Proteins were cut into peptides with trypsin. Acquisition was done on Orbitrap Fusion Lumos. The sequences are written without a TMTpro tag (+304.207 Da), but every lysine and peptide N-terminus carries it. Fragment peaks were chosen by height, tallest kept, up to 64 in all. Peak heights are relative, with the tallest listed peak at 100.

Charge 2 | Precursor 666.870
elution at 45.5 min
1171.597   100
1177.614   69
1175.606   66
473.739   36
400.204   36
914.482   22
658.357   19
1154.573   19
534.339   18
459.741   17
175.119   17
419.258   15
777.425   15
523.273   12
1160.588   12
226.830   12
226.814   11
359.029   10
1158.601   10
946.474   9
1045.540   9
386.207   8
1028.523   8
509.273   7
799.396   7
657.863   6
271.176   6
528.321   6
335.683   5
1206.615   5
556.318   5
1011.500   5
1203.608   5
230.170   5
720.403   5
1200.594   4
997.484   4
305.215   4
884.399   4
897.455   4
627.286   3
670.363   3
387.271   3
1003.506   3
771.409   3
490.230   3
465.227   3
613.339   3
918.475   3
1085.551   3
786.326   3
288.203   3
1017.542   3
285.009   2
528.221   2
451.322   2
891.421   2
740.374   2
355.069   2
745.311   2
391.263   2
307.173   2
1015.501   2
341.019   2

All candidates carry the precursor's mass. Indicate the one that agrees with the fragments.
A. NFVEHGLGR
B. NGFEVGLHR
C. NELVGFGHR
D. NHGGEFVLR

It is D, NHGGEFVLR.

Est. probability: 99%
Assignments:
- 175.12: y1
- 288.20: y2
- 387.27: y3
- 534.34: y4
- 720.40: y6
- 777.43: y7
- 914.48: y8
- 419.26: b1
- 556.32: b2
- 613.34: b3
- 670.36: b4
- 335.68: b4^2+
- 799.40: b5
- 400.20: b5^2+
- 946.47: b6
- 473.74: b6^2+
- 1045.54: b7
- 523.27: b7^2+
- 271.18: y2-NH3
- 897.46: y8-NH3
- 465.23: b6-NH3^2+
- 391.26: a1
- 528.32: a2
- 771.41: a5
- 918.48: a6
- 1017.54: a7
- 657.86: p-H2O^2+
- 658.36: p-NH3^2+
- 305.22: whole tag